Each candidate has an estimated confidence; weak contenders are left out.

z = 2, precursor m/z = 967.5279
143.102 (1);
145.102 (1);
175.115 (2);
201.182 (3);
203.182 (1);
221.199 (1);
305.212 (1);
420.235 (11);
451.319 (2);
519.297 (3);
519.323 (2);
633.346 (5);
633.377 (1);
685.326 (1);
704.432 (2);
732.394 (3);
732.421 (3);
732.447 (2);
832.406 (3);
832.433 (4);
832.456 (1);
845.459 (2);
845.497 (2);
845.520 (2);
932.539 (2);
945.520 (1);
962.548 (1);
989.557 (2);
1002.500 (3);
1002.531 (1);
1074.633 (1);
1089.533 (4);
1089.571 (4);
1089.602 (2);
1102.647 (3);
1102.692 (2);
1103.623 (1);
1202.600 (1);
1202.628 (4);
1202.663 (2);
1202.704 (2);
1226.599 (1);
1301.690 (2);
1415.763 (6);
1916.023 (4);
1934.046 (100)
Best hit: [iTRAQ8plex]-DVNVISGLPAATSTER
Conf.: 0.99
PTMs: an iTRAQ 8-plex tag on the N-terminus
Monoisotopic mass: 1933.0423 Da
Backbone bonds with an ion: 8 of 15
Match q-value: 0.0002
Protein: Abscisic acid receptor (Ahy_Scaffold1g107443, A0A444WVQ5)
Location: 108-123
Protein's organism: Arachis hypogaea
Order taken from the database: P9-R16
Matched peaks:
143.102 (1) [none];
145.102 (1) [none];
175.115 (2) [none];
201.182 (3) [none];
203.182 (1) [none];
221.199 (1) [none];
305.212 (1) [cleaved tag];
420.235 (11) [b1];
451.319 (2) [none];
519.297 (3) [none];
519.323 (2) [none];
633.346 (5) [b3];
633.377 (1) [none];
685.326 (1) [none];
704.432 (2) [none];
732.394 (3) [none];
732.421 (3) [b4];
732.447 (2) [none];
832.406 (3) [y8];
832.433 (4) [none];
832.456 (1) [none];
845.459 (2) [none];
845.497 (2) [b5];
845.520 (2) [none];
932.539 (2) [b6];
945.520 (1) [none];
962.548 (1) [none];
989.557 (2) [b7];
1002.500 (3) [none];
1002.531 (1) [y10];
1074.633 (1) [none];
1089.533 (4) [none];
1089.571 (4) [y11];
1089.602 (2) [none];
1102.647 (3) [b8];
1102.692 (2) [none];
1103.623 (1) [none];
1202.600 (1) [none];
1202.628 (4) [y12];
1202.663 (2) [none];
1202.704 (2) [none];
1226.599 (1) [none];
1301.690 (2) [y13];
1415.763 (6) [y14];
1916.023 (4) [none];
1934.046 (100) [prec]

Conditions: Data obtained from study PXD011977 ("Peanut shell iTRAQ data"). Sample from Arachis hypogaea. Sample details: run type: fraction series; material: shell; extract: high-pH reversed-phase peptide fraction; itraq channels: mixed treatment conditions. Protease: trypsin. Instrument: TripleTOF 5600.